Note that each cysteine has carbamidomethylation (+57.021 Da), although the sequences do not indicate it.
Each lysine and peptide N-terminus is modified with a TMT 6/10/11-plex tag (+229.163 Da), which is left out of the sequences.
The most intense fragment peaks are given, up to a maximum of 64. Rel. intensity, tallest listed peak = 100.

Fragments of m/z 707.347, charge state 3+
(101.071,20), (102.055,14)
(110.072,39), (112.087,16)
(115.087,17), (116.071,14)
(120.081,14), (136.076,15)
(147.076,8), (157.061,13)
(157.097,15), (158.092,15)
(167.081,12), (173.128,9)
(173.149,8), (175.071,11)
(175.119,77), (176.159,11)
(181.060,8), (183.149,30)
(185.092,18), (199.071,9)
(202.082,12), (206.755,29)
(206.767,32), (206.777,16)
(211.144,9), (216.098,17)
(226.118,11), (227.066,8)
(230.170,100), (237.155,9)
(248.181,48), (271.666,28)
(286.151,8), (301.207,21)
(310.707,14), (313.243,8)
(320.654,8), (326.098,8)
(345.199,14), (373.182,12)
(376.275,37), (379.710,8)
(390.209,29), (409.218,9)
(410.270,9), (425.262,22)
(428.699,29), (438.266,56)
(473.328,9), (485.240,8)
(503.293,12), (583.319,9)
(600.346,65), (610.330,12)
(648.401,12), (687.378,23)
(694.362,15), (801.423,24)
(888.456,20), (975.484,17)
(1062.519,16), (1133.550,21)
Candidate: SRS[Phospho]FSLASSSNSPISQR
Reliability: 0.80
Could also be: S[Phospho]RSFSLASSSNSPISQR (confidence 0.15)
Too few site-determining ions to place the modification firmly.
Protein's organism: Homo sapiens | Precursor neutral mass: 2119.019 Da
Peak labels (best match): imm(Q) (101.071); imm(R-NH3) (112.087); imm(F) (120.081); y1-NH3 (158.092); y1 (175.119); cleaved tag (230.170); b2++ (237.155); b3-H3PO4++ (271.666); y2-NH3 (286.151); b3++ (320.654); b4-H3PO4++ (345.199); y3-NH3 (373.182); y3 (390.209); b5-H2O++ (428.699); b6-H2O++ (485.240); y4 (503.293); y5-NH3 (583.319); y5 (600.346); y6 (687.378); y7 (801.423); y8 (888.456); y9 (975.484); y10 (1062.519); y11 (1133.550)

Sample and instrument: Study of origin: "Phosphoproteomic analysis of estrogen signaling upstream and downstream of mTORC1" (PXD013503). Organism of origin: Homo sapiens. Recorded for this sample: strain: MCF-7; material: cells; mixed conditions: estrogen; estrogen plus rapamycin. The experiment used Q Exactive as its mass spectrometer.